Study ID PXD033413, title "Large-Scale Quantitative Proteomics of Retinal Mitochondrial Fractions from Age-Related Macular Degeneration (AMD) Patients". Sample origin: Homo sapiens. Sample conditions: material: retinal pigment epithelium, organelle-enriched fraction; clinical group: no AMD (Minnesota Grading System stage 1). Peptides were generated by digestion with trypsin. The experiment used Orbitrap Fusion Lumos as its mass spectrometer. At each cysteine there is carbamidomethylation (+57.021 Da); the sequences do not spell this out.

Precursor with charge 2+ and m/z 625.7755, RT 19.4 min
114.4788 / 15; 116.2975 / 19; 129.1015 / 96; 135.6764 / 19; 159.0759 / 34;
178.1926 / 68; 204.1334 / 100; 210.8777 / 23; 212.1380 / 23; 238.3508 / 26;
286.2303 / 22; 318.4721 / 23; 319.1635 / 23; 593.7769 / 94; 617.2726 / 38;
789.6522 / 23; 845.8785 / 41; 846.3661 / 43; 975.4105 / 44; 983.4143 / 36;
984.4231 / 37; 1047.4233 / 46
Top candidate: M(ox)KENHEFDGK
Match probability: 0.90
Lower-ranked matches: none
Modified residues: oxidation on M1; Formula: C52H79N15O19S; Matched intensity: 65%; Cleavages seen: 4 of 9; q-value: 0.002; Protein: Long-chain fatty acid transport protein 2 (SLC27A2, O14975); Protein positions: 531-540; Precursor neutral mass: 1249.536 Da
Marked peaks:
129.1015: y1-H2O
204.1334: y2
212.1380: b2-CH4SO
319.1635: y3
593.7769: parent-CH4SO^2+
617.2726: parent-NH3^2+
846.3661: y7
975.4105: y8
983.4143: b8-CH4SO
984.4231: b8-CH4SO isotope
1047.4233: b8